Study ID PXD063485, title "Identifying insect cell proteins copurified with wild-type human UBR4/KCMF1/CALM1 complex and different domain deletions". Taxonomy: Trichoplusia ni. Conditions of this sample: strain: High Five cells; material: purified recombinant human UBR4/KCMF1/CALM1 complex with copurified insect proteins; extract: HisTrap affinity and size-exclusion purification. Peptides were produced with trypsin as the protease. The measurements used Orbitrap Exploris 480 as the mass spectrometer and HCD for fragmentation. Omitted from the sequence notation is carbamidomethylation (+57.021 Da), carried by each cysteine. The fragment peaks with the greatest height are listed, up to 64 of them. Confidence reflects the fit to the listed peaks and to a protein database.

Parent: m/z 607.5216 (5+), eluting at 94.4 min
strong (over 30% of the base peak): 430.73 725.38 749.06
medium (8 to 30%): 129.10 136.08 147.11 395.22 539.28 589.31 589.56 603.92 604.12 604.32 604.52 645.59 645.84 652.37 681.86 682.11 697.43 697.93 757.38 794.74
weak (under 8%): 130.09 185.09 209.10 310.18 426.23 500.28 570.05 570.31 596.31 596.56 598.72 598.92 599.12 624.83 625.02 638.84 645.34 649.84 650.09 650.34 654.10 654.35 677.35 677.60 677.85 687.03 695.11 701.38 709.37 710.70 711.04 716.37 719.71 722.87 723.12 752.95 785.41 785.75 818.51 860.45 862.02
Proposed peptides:
#1 TRLEQEIATYRRLLEGEDAHLTQYK - 90%
Modified residues: none | Molecular formula: C132H213N39O43 | Intensity explained: 58% | Cleavages seen: 10 of 24 | Protein's organism: Homo sapiens | Order not shown by the fragments: T1-E4, Q5-E6, I7-E15, G16-E17, T22-Q23
Annotation: 147.11 (y1), 310.18 (y2), 539.28 (y4), 652.37 (y5), 395.22 (y6++), 430.73 (y7++), 500.28 (b4), 757.38 (b6), 625.02 (b15+++), 687.03 (b17+++), 725.38 (b18+++), 749.06 (b19+++), 794.74 (b20+++), 129.10 (y1-H2O), 130.09 (y1-NH3), 603.92 (precursor-H2O^5), 604.12 (precursor-NH3^5), 209.10 (int(AH)), 136.08 (imm(Y)), 604.32 (precursor-NH3^5 M+1), 604.52 (precursor-NH3^5 M+2)